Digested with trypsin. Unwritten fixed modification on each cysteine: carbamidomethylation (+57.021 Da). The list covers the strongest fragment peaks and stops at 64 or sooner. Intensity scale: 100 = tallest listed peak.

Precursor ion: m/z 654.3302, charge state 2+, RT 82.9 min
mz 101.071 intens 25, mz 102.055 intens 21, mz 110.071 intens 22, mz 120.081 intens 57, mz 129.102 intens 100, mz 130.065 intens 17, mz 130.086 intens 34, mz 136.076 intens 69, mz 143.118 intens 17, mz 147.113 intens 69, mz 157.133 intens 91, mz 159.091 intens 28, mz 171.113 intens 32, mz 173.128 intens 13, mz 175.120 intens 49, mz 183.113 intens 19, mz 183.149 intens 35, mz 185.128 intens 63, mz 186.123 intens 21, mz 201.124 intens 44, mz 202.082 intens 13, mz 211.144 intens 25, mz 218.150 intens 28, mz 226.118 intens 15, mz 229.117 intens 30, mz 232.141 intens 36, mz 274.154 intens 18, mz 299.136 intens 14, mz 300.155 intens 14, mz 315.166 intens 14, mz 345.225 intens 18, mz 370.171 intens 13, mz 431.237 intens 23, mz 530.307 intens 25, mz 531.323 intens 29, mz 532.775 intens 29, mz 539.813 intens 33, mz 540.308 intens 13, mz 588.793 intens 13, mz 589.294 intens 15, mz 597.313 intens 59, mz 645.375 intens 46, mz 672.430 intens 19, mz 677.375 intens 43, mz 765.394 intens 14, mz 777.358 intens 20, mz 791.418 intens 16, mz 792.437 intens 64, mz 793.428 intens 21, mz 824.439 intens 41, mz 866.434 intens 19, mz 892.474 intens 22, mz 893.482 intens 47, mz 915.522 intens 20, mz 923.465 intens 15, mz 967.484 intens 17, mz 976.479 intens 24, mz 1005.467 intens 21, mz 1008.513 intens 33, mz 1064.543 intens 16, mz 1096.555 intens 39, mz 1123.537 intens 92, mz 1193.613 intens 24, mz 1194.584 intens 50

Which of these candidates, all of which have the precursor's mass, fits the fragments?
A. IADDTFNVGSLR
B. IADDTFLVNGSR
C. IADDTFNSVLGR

C fits best. Number of matched b and y ions: 10 for A, 9 for B and 12 for C.

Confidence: near certain, 99%
Fragment assignments:
Imm-F	120.081
a2	157.133
y1	175.120
b2	185.128
y2	232.141
b3	300.155
y3	345.225
y5	531.323
y11-H2O^2	588.793
y11-H2O^2 13C	589.294
y6	645.375
y7	792.437
y8	893.482
y9	1008.513
y10	1123.537
y11	1194.584